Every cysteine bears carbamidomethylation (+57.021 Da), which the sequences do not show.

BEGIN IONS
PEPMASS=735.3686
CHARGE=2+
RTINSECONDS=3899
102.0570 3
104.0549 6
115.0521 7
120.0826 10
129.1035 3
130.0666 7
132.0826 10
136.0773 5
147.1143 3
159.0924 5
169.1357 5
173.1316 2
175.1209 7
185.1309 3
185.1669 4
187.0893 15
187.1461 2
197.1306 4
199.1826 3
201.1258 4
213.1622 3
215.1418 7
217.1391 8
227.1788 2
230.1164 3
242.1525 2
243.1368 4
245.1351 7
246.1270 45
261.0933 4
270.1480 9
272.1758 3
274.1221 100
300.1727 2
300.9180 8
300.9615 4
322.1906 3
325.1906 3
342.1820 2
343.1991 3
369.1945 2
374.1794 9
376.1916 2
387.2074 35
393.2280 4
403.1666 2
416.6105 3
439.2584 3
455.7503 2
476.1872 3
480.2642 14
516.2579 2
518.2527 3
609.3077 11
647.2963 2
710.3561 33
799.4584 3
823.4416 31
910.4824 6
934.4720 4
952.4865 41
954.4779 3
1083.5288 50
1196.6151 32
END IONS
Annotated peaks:
175.12,y_1 +R
322.19,y_2 +F
393.23,y_3 +A
480.26,y_4 +S
609.31,y_5 +E
710.36,y_6 +T
823.44,y_7 +L
952.49,y_8 +E
1083.53,y_9 +M
1196.62,y_10 +L
274.12,b_2 +SW
387.21,b_3 +L
518.25,b_4 +M
647.30,b_5 +E
934.47,y_8-H2O
369.19,b_3-H2O
246.13,a_2
187.15,LT-CO internal
197.13,LT-H2O internal
215.14,LT internal
217.14,LM-CO internal
243.14,EL internal
245.14,LM internal
261.09,ME internal
300.17,WL internal
374.18,LME internal
102.06,imm(E)
104.05,imm(M)
120.08,imm(F)
159.09,imm(W)
Peptide matches:
#1 SWLMELTESAFR: 99%
Mods: none; Formula: C66H100N16O20S; Monoisotopic mass: 1468.7021 Da; Bonds covered: 10 of 11; Taxon: Carnobacterium maltaromaticum

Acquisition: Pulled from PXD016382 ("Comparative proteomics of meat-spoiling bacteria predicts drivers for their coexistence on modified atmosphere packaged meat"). Sample conditions: material: bacterial cells; medium: meat simulation medium; time: exponential growth phase. Enzyme: trypsin. The spectra come from Q Exactive HF-X, and fragmentation was by HCD.